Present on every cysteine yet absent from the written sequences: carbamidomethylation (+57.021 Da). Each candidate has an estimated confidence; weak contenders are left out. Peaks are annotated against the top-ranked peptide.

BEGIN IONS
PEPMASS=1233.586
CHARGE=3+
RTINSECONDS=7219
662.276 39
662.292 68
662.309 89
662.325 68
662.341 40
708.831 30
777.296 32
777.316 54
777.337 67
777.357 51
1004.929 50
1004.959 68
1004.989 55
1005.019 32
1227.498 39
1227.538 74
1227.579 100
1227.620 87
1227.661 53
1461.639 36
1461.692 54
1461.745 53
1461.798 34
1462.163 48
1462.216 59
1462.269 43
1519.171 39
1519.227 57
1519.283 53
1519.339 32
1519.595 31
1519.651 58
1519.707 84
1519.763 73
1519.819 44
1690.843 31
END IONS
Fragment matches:
- 662.309: y6
- 777.337: y7 +N[+0.9840]
- 708.831: y13++
- 1004.959: y19++
- 1690.843: b15
- 1461.692: b27++
- 1519.227: b28++ +N[+0.9840]
- 1227.579: precursor-H2O+++
Peptide: QVLTQQYGVESSRVDSVGYGETRPVADN[+0.9840]ATEEGR (about even, 60%); or anything else (about even, 40%)
Neutral mass: 3697.736 Da

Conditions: The sample material stems from Pseudomonas putida KT2440. Recorded for this sample: strain: PaW85 (KT2440 isogenic); material: whole cells; genotype: wild type; medium: M9 glucose + casamino acids; time: mid-log phase. The protease here was trypsin. Instrument = LTQ Orbitrap XL.